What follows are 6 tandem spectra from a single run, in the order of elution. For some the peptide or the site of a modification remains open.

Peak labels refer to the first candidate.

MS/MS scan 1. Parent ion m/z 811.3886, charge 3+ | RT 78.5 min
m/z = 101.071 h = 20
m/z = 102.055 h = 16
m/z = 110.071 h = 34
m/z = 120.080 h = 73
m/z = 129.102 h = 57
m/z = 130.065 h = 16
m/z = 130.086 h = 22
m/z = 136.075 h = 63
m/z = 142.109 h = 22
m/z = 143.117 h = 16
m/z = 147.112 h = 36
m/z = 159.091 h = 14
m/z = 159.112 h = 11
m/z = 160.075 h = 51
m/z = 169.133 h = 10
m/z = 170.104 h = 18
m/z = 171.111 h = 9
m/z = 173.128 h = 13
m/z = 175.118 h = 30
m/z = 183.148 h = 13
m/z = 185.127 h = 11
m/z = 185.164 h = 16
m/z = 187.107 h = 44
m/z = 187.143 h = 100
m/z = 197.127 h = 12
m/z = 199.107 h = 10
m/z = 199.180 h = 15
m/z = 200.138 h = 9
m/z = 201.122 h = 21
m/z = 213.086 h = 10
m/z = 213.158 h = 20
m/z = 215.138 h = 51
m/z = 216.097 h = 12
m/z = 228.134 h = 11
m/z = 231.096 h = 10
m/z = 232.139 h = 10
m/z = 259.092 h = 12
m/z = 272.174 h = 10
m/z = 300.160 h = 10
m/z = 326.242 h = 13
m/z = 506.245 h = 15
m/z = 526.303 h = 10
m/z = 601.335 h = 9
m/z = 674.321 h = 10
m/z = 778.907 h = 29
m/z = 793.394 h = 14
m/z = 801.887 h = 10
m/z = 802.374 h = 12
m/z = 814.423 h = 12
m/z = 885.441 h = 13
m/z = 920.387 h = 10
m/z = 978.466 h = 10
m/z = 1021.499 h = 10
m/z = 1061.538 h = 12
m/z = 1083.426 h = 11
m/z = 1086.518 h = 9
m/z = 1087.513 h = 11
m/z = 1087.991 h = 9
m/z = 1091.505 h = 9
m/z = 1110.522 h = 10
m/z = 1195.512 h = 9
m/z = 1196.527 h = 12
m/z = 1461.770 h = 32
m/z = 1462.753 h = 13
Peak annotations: 147.11 is y1 | 506.25 is y4 | 1061.54 is y8 | 778.91 is y13++ | 814.42 is y14++ | 1086.52 is y20++ | 259.09 is b2 | 129.10 is y1-H2O | 130.09 is y1-NH3 | 130.07 is y2-NH3++ | 102.06 is a1 | 231.10 is a2
Peptide: EETEGDAAAPADVIEK[GG]AITEEK via the M+2 peak 50%; EETEGDAAAPADVIEKAITEEK[GG] via the M+2 peak 15%
The site of the modification is ambiguous.

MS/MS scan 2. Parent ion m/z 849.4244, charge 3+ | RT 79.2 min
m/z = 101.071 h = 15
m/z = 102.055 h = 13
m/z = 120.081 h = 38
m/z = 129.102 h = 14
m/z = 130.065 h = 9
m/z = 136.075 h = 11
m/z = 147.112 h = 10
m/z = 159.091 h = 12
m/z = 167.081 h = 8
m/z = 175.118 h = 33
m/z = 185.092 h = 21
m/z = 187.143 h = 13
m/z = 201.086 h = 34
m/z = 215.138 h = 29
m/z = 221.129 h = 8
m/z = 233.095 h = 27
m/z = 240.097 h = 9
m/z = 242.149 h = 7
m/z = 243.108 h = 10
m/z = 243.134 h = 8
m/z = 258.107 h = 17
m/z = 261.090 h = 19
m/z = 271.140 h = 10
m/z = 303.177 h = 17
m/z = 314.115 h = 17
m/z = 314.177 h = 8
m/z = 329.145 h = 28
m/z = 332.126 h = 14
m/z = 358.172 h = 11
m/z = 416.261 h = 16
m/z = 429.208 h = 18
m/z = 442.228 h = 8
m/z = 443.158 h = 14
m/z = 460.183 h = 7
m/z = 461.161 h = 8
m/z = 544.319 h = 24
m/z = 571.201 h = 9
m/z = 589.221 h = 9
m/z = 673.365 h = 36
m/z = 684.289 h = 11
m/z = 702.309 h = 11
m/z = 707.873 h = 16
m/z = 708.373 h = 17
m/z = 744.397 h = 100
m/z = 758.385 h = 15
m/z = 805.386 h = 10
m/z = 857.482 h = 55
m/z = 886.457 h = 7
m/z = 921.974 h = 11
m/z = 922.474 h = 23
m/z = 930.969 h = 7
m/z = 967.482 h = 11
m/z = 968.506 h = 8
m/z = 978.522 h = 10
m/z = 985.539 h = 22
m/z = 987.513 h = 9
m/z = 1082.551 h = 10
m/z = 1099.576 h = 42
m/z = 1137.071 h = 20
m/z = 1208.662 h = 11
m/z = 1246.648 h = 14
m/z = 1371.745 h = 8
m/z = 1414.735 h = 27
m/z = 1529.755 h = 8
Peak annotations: 175.12 is y1 | 303.18 is y2 | 416.26 is y3 | 544.32 is y4 | 673.37 is y5 | 744.40 is y6 | 857.48 is y7 | 985.54 is y8 | 1099.58 is y9 | 1246.65 is y10 | 1414.74 is y12 | 707.87 is y12++ | 1529.76 is y13 | 886.46 is y14++ | 921.97 is y15++ | 978.52 is y16++ | 261.09 is b2 | 332.13 is b3 | 589.22 is b5 | 702.31 is b6 | 968.51 is y8-NH3 | 1082.55 is y9-NH3 | 314.12 is b3-H2O | 443.16 is b4-H2O | 102.06 is a1 | 233.10 is a2 | 201.09 is internal AE | 240.10 is internal EQ-H2O | 242.15 is internal QI | 243.11 is internal NQ | 258.11 is internal EQ | 329.15 is internal AEQ | 358.17 is internal K[GG]D | 429.21 is internal AK[GG]D | 442.23 is internal AEQI | 460.18 is internal MAEQ | 101.07 is immonium Q | 120.08 is immonium F | 708.37 is y12++ isotope | 922.47 is y15++ isotope
Peptide: EMAEQIAK[GG]DPAFNQLAEQLQR via the M+2 peak 99%
Modifications: a diglycine remnant of ubiquitin on K8 | Monoisotopic mass: 2543.2438 Da

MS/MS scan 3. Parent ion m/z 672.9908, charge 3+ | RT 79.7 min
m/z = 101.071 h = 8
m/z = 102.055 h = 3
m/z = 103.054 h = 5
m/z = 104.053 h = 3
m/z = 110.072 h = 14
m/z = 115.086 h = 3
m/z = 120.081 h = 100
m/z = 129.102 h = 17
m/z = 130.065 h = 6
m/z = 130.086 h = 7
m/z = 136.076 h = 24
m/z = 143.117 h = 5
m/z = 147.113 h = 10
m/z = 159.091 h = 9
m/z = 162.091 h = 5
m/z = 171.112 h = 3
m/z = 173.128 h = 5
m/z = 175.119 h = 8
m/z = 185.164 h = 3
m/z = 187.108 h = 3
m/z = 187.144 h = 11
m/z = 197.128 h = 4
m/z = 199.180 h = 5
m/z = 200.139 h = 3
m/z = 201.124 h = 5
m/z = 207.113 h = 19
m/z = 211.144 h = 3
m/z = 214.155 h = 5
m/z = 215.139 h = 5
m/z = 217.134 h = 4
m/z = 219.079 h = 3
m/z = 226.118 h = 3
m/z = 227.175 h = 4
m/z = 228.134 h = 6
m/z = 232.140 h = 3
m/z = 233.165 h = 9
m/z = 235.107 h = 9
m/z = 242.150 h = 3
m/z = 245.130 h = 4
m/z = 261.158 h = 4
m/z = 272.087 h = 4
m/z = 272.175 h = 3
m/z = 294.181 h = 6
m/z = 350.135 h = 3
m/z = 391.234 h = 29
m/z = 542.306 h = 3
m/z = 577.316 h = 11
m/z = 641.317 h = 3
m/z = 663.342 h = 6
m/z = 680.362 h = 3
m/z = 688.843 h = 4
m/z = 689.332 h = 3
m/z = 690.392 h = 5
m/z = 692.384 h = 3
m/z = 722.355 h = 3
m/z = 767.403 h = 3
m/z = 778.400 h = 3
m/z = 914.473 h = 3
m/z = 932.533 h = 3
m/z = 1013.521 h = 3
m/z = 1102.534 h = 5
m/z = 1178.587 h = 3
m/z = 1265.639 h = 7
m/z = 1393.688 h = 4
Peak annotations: 147.11 is y1 | 294.18 is y2 | 391.23 is y3 | 577.32 is y4 | 690.39 is y5 | 932.53 is y6 | 1265.64 is y9 | 1393.69 is y10 | 235.11 is b2 | 350.14 is b3 | 129.10 is y1-H2O | 130.09 is y1-NH3 | 688.84 is y10-NH3++ | 207.11 is a2 | 187.11 is internal SV | 200.14 is internal VQ-CO | 217.13 is internal PF-CO | 228.13 is internal VQ | 245.13 is internal PF | 542.31 is internal K[GG]LW | 101.07 is immonium Q | 104.05 is immonium M | 120.08 is immonium F | 159.09 is immonium W
Peptide: FSDSSVQSDMK[GG]LWPFK via the M+1 peak 99%
Modifications: a diglycine remnant of ubiquitin on K11 | Monoisotopic mass: 2014.9459 Da

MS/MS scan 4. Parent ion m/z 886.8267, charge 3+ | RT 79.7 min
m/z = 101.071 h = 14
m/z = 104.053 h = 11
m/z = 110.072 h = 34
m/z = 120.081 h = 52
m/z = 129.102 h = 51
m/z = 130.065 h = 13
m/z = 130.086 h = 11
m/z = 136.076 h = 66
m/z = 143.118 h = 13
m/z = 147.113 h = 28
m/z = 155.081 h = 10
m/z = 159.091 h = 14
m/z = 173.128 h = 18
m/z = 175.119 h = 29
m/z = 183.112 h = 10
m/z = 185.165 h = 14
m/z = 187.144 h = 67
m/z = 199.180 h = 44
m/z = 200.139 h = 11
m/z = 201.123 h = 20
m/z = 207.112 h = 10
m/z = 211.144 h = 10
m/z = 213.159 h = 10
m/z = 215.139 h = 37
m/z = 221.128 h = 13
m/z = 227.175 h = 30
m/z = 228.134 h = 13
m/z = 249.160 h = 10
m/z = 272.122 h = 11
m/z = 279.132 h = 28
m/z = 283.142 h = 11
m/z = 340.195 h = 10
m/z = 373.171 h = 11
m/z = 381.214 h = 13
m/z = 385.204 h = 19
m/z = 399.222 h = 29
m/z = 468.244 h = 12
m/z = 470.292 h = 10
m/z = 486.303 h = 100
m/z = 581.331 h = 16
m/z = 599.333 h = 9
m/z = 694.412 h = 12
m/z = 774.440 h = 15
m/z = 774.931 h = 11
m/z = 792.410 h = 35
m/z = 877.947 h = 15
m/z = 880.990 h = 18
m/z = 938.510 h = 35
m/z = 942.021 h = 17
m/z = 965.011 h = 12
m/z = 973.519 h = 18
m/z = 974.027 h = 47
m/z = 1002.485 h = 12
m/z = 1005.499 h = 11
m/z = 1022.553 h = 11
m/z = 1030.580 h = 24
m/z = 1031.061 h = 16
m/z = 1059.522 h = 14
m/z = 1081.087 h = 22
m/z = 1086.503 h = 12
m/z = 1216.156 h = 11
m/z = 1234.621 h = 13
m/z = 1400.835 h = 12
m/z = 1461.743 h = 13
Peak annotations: 147.11 is y1 | 486.30 is y3 | 1400.84 is y11 | 774.44 is y12++ | 880.99 is y15++ | 938.51 is y16++ | 974.03 is y17++ | 1030.58 is y18++ | 1081.09 is y19++ | 227.18 is b2 | 399.22 is b4 | 599.33 is b6 | 129.10 is y1-H2O | 130.09 is y1-NH3 | 381.21 is b4-H2O | 581.33 is b6-H2O | 694.41 is b7-H2O | 199.18 is a2 | 272.12 is internal GDV | 373.17 is internal GDVT | 104.05 is immonium M | 110.07 is immonium H
Peptide: LLGDVTIAN[Deamidated]GGVM[Oxidation]PNIHNLLLPK[GG]K 90%
Modifications: deamidation on N9, oxidation on M13 and a diglycine remnant of ubiquitin on K23 | Monoisotopic mass: 2657.4575 Da

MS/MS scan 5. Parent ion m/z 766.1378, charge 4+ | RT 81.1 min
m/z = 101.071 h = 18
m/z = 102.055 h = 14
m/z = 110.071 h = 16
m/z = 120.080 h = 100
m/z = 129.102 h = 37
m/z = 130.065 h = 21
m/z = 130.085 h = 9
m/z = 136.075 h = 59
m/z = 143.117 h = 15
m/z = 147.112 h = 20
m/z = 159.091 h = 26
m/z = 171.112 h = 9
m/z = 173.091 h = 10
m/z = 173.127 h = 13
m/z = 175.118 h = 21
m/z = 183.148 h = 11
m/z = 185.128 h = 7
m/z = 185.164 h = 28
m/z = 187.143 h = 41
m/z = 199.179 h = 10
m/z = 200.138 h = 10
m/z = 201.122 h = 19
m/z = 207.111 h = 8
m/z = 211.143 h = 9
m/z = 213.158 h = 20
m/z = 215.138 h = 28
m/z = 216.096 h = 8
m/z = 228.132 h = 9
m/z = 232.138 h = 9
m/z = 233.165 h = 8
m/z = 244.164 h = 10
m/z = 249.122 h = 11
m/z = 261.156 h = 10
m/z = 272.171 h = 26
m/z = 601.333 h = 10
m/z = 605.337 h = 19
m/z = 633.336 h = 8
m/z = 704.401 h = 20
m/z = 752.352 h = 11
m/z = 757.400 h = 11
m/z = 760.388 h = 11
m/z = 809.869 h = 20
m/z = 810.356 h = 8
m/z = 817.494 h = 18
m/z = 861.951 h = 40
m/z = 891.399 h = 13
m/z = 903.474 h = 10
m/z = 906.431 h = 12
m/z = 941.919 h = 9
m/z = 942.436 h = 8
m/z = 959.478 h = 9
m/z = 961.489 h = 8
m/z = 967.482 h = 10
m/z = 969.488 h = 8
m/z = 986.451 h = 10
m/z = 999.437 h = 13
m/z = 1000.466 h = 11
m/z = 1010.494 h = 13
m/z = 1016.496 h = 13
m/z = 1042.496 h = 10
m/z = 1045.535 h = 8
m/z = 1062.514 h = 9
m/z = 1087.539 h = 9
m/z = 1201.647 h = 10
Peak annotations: 175.12 is y1 | 605.34 is y4 | 704.40 is y5 | 817.49 is y6 | 861.95 is y15++ | 213.16 is b2 | 185.16 is a2 | 101.07 is immonium Q | 102.06 is immonium E | 120.08 is immonium F | 136.08 is immonium Y
Peptide: VLGADVSYGAQFEPTTEGSYAVIVSK[GG]TR via the M+2 peak 40%; VLGADVSYGAQ[Deamidated]FEPTTEGSYAVIVSK[GG]TR via the M+1 peak 15%
The 1 Da shift has two readings: isotope or deamidation.

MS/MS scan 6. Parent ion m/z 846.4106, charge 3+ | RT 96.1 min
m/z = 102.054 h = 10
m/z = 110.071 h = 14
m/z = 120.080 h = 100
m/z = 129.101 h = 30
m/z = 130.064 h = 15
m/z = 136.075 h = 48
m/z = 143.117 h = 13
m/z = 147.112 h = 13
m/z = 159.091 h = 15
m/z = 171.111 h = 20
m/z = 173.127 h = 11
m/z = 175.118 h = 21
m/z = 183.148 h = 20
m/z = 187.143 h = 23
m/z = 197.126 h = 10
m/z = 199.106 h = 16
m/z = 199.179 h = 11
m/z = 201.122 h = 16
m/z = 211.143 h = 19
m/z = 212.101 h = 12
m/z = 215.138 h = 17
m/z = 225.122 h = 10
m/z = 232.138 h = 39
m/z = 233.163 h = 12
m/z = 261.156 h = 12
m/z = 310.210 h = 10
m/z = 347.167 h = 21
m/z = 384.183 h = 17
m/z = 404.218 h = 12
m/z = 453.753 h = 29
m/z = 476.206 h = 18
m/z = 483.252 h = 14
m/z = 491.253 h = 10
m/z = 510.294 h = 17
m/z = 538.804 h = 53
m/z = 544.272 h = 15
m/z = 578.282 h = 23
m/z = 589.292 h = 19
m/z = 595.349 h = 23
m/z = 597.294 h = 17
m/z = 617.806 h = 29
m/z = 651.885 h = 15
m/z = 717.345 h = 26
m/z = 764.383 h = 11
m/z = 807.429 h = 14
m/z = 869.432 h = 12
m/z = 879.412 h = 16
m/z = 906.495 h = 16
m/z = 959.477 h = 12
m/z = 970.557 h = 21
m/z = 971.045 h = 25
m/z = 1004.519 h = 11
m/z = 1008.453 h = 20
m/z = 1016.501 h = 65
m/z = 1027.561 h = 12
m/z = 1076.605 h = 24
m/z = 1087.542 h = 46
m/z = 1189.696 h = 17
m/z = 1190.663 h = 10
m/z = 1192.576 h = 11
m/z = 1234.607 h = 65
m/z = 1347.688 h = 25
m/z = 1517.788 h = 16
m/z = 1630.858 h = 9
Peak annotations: 175.12 is y1 | 491.25 is y4 | 578.28 is y5 | 764.38 is y7 | 879.41 is y8 | 1008.45 is y9 | 1192.58 is y11 | 102.05 is immonium E | 120.08 is immonium F | 136.08 is immonium Y
Peptide: YK[GG]FTVDSFLEALEDSVSTQSR via the M+1 peak 90%
Modifications: a diglycine remnant of ubiquitin on K2 | Monoisotopic mass: 2535.2129 Da

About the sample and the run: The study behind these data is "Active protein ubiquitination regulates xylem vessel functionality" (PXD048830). This one is from Arabidopsis thaliana. Arabidopsis seedlings carrying inducible VND7-VP16-GR, vector control, and seiv6 or seiv9 suppressor mutants were treated with dexamethasone or DMSO for 6 h. Ubiquitinated peptides were enriched and profiled to see how VND7 induction changes ubiquitination and how seiv mutations disturb it. Recorded for this sample: material: seedling; treatment: dexamethasone (DEX); dose: 10 uM; time: 6 h; medium: Murashige and Skoog medium; extract: ubiquitin remnant (K-ε-GG) peptide immunoprecipitation. The protease here was trypsin. Acquired on Q Exactive Plus with HCD.